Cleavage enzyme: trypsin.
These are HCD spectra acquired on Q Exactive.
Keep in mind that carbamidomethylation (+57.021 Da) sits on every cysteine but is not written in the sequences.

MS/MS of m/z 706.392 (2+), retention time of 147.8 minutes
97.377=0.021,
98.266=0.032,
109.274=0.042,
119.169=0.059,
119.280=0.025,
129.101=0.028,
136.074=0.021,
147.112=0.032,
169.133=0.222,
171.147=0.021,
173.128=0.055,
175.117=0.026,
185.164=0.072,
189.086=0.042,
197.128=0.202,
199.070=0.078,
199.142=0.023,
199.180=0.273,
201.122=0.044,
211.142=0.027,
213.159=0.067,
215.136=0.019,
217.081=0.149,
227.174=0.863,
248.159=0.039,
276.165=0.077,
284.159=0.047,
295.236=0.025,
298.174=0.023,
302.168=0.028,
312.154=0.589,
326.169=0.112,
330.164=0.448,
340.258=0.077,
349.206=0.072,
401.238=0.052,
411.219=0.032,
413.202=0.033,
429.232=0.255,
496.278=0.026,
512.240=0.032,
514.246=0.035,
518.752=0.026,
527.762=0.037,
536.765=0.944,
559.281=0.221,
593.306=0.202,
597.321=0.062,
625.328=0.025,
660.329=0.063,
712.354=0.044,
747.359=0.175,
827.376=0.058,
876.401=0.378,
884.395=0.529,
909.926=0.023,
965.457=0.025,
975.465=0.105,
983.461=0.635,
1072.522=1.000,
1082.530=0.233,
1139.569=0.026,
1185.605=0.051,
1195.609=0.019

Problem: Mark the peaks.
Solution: 175.117 (y1+ +R), 276.165 (y2+ +T), 559.281 (y5+ +PGE), 660.329 (y6+ +T), 747.359 (y7+ +S), 876.401 (y8+ +E), 975.465 (y9+ +V), 1072.522 (y10+ +P), 536.765 (y10++), 1185.605 (y11+ +I), 593.306 (y11++), 227.174 (b2+ +LL), 340.258 (b3+ +I), 527.762 (y10-H2O++), 199.180 (a2+), 169.133 (int. PV-CO), 189.086 (int. ST), 197.128 (int. PV), 211.142 (int. IP), 326.169 (int. PVE), 413.202 (int. PVES), 514.246 (int. PVEST)

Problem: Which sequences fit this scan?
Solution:
  LLIPVESTPGETR - secure, 99%
Likely also present: DTLVVGDDTFTTK (2+), giving 147.112 (y1+), 217.081 (b2+), 248.159 (y2+), 330.164 (b3+), 349.206 (y3+), 429.232 (b4+), 496.278 (y4+), 597.321 (y5+), 827.376 (y7+), 884.395 (y8+), 983.461 (y9+), 1082.530 (y10+), 1195.609 (y11+)